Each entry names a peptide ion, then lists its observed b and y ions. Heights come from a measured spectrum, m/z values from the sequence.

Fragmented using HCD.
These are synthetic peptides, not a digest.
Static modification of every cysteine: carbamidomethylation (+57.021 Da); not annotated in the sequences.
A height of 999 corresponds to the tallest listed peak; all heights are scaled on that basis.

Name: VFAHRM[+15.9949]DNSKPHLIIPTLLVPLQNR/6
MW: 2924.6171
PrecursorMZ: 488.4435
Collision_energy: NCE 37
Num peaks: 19
175.119 223 y1
247.144 120 b2
289.162 236 y2
314.182 270 y5^2
417.220 596 y3
437.205 46 b7^2
494.227 42 b8^2
517.261 140 b13^3
530.305 336 y4
554.956 187 b14^3
592.651 151 b15^3
611.341 55 b5
627.357 999 y5
718.846 78 b12^2
726.426 88 y6
775.388 122 b13^2
831.930 300 b14^2
888.472 230 b15^2
987.523 41 b17^2

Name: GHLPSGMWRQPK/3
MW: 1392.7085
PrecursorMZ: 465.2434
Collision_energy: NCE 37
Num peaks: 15
147.113 391 y1
195.088 999 b2
244.166 126 y2
308.172 207 b3
372.224 32 y3
451.737 22 y7^2
495.253 61 y8^2
528.325 74 y4
543.779 161 y9^2
549.278 37 b6
714.405 107 y5
845.445 55 y6
902.466 162 y7
989.499 324 y8
1086.551 29 y9

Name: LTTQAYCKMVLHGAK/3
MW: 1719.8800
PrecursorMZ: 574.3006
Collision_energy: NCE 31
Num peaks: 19
147.113 102 y1
215.139 327 b2
218.150 18 y2
275.171 167 y3
412.230 185 y4
522.278 76 y9^2
525.314 183 y5
549.260 24 b9^2
603.810 159 y10^2
624.383 151 y6
639.328 308 y11^2
703.358 228 y12^2
753.881 999 y13^2
755.423 205 y7
804.405 626 y14^2
883.518 95 y8
1043.549 122 y9
1206.612 88 y10
1277.649 58 y11

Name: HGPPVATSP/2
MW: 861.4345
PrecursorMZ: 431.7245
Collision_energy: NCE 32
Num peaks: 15
116.071 999 y1
195.088 66 b2
195.100 19 b4^2
203.103 363 y2
244.634 17 b5^2
280.153 21 b6^2
292.140 136 b3
304.150 7 y3
330.677 12 b7^2
374.193 14 b8^2
389.193 51 b4
488.262 375 b5
559.299 288 b6
660.346 67 b7
747.378 55 b8

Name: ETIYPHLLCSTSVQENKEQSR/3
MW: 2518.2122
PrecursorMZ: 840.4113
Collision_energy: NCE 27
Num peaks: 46
175.119 19 y1
231.098 97 b2
262.151 19 y2
324.177 8 y5^2
344.182 199 b3
381.199 24 y6^2
390.210 40 y3
445.720 13 y7^2
507.245 44 b4
509.749 31 y8^2
519.252 64 y4
559.283 25 y9^2
564.281 6 b9^2
602.799 25 y10^2
604.298 6 b5
647.347 31 y5
653.323 14 y11^2
696.839 24 y12^2
741.357 18 b6
761.390 64 y6
776.855 71 y13^2
815.401 6 b14^2
833.397 172 y14^2
854.441 28 b7
879.922 6 b15^2
889.939 169 y15^2
890.433 217 y7
958.468 141 y16^2
967.525 18 b8
1006.995 999 y17^2
1018.491 113 y8
1065.512 5 b18^2
1088.526 144 y18^2
1117.560 26 y9
1127.555 10 b9
1145.068 46 y19^2
1204.592 33 y10
1214.587 4 b10
1305.639 16 y11
1315.635 4 b11
1392.671 20 y12
1402.667 12 b12
1501.736 11 b13
1552.702 25 y13
1665.786 15 y14
1778.870 6 y15

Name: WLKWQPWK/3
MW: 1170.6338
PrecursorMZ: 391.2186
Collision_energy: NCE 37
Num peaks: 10
147.113 241 y1
215.626 47 y3^2
333.192 460 y2
428.266 42 b3
430.245 999 y3
436.742 20 y6^2
558.303 13 y4
614.345 20 b4
744.383 130 y5
872.478 16 y6